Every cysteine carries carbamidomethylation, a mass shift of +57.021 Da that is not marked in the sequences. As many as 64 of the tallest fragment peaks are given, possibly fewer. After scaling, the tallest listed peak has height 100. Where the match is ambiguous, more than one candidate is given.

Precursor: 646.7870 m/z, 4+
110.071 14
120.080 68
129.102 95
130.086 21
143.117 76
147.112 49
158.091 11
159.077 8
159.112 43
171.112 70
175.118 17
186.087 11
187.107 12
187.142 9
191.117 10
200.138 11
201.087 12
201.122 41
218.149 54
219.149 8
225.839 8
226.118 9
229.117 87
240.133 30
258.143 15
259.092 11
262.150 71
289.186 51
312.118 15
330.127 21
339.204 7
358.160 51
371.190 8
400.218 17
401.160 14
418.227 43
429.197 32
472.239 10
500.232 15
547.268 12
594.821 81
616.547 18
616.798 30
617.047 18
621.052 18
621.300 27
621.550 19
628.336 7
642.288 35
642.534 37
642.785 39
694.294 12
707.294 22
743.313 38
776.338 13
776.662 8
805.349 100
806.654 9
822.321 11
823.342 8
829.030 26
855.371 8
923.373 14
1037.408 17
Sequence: VASVFANADKGDDEKNTDNSEDSR [0.99]
Modifications: none | Theoretical neutral mass: 2583.1321 Da | Precursor error: -5.1 ppm | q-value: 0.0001 | Organism: Homo sapiens | Observed mass: 2583.119 Da | Order taken from the database: A6-D9, K10-K15, N19-D22
Peak identities: imm. F (120.080), a2+ (143.117), y1-NH3+ (158.091), b2+ (171.112), y1+ (175.118), b3-H2O+ (240.133), b3+ (258.143), y2+ (262.150), b4-H2O+ (339.204), precursor-H2O++++ (642.288), precursor-NH3++++ (642.534), precursor-NH3++++ iso1 (642.785), y19+++ (694.294), y6+ (707.294), y20+++ (743.313), y21+++ (776.338), y22+++ (805.349), y7+ (822.321), y23+++ (829.030), y15++ (855.371), y8+ (923.373), y9+ (1037.408)

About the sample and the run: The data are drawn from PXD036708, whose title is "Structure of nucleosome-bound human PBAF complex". Organism of origin: Homo sapiens. Experimental condition: strain: Expi293F; material: purified recombinant PBAF complex bound to acetylated nucleosome; treatment: DSS cross-linking with ADP-BeF3. The protein sample was treated with trypsin for digestion. Peptides were fragmented with HCD and the spectra were recorded on Q Exactive.